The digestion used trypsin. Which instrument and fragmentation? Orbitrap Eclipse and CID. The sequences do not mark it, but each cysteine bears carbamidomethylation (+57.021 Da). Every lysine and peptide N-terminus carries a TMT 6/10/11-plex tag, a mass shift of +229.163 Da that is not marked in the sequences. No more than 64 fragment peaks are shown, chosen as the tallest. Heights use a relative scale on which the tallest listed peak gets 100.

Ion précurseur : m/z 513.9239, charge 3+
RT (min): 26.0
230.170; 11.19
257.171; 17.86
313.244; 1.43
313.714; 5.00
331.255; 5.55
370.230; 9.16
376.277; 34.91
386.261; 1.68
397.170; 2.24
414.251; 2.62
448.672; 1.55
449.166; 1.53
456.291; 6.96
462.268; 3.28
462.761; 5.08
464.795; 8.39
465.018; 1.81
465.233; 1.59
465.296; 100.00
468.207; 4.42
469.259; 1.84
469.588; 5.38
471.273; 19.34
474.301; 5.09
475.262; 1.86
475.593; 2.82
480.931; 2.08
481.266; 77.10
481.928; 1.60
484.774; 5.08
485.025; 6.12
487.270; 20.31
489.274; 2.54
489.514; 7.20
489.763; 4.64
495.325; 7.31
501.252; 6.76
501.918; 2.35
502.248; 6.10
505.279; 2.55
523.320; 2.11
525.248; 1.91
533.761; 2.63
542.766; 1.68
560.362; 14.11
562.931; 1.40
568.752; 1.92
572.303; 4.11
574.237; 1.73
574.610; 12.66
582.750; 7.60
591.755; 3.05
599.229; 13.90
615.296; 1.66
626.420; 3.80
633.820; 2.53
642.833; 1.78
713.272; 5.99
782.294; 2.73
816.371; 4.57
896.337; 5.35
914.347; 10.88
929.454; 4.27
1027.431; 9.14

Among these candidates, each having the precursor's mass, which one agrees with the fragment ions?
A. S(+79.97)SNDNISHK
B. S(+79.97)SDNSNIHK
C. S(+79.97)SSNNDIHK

B, sequence S(+79.97)SDNSNIHK.

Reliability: 0.98
Ion assignments: 376.277 -> y1+ | 257.171 -> y2++ | 626.420 -> y3+ | 313.714 -> y3++ | 414.251 -> y5++ | 471.273 -> y6++ | 572.303 -> y8++ | 397.170 -> b1+ | 599.229 -> b3+ | 713.272 -> b4+ | 914.347 -> b6+ | 1027.431 -> b7+ | 582.750 -> b8++ | 495.325 -> y2-H2O+ | 462.268 -> y6-H2O++ | 462.761 -> y6-NH3++ | 501.252 -> b3-H3PO4+ | 615.296 -> b4-H3PO4+ | 782.294 -> b5-H2O+ | 816.371 -> b6-H3PO4+ | 896.337 -> b6-H2O+ | 929.454 -> b7-H3PO4+ | 533.761 -> b8-H3PO4++ | 574.237 -> b8-NH3++ | 481.266 -> parent-H3PO4+++ | 230.170 -> cleaved tag